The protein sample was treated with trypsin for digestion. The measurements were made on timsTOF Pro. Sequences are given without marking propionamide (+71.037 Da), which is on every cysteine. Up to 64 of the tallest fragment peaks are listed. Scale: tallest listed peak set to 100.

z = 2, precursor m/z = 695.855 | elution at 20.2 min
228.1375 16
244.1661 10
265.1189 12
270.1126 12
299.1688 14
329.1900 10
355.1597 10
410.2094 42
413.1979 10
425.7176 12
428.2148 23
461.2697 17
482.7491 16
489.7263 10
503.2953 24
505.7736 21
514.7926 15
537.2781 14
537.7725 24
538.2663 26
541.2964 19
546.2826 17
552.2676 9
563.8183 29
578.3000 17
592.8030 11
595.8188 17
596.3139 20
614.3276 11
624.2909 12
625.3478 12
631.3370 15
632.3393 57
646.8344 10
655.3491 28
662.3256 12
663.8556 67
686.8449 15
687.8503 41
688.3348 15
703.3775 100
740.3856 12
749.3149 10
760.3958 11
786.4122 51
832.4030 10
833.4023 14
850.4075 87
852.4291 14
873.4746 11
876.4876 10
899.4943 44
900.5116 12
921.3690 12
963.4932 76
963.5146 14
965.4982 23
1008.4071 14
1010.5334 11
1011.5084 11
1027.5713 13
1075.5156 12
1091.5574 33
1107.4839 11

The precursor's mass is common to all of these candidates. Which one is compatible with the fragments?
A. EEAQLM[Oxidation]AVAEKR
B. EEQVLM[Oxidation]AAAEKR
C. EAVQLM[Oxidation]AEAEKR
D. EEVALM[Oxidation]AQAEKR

(C)
Per candidate, the matched b and y ions number 2 for A, 2 for B, 12 for C and 2 for D.

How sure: very strong
Peak identities:
703.3775  y6
850.4075  y7
963.4932  y8
663.8556  precursor-64^2
632.3393  y5
786.4122  y7-64
899.4943  y8-64
410.2094  b4-18
1091.5574  y9
563.8183  y10-64^2
503.2953  y4
537.7725  y9-17^2
428.2148  b4
541.2964  b5
546.2826  y9^2
595.8188  y10^2
228.1375  int. VQ
686.8449  precursor-18^2
688.3348  b6
631.3370  y11^2
537.2781  y9-18^2
614.3276  y5-18
832.4030  y7-18